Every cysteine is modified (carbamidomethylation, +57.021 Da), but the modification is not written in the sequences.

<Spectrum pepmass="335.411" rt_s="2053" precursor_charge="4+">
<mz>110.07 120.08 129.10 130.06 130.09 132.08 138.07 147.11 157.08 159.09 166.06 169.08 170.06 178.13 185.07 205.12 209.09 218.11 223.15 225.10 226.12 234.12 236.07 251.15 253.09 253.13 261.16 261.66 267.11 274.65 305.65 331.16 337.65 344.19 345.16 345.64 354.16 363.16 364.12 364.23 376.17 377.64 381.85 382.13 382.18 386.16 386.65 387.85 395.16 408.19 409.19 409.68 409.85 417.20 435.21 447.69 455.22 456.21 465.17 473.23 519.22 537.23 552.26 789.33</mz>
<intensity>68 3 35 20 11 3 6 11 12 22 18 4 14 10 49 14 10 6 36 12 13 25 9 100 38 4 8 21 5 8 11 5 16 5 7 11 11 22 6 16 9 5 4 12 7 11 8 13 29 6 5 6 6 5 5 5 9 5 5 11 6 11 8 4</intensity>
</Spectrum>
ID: LHLWDHEM[+15.9949]NK (very high, 99%)
PTMs: oxidation on M8
Calculated mass: 1337.6187 Da
Matched intensity: 59%
Cleavages seen: 9 of 9
Taxon: Homo sapiens
Neutral mass: 1337.615 Da
Annotated peaks:
110.07 → immonium H
129.10 → y1-H2O
130.09 → y1-NH3
147.11 → y1
159.09 → immonium W
223.15 → a2
225.10 → internal DH-CO
251.15 → b2
253.09 → internal DH
261.16 → y2
267.11 → internal HE
305.65 → y5-CH4SO^2
337.65 → y5^2
344.19 → y3-CH4SO
363.16 → y6-CH4SO^2
364.12 → internal DHE-H2O
364.23 → b3
382.13 → internal DHE
386.16 → y6-H2O^2
386.65 → y6-NH3^2
395.16 → y6^2
408.19 → y3
409.19 → y9^3
473.23 → y4-CH4SO
519.22 → y4-H2O
537.23 → y4
552.26 → internal HLWD

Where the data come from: The sample is from Homo sapiens. The digestion used trypsin. Fragmentation = HCD.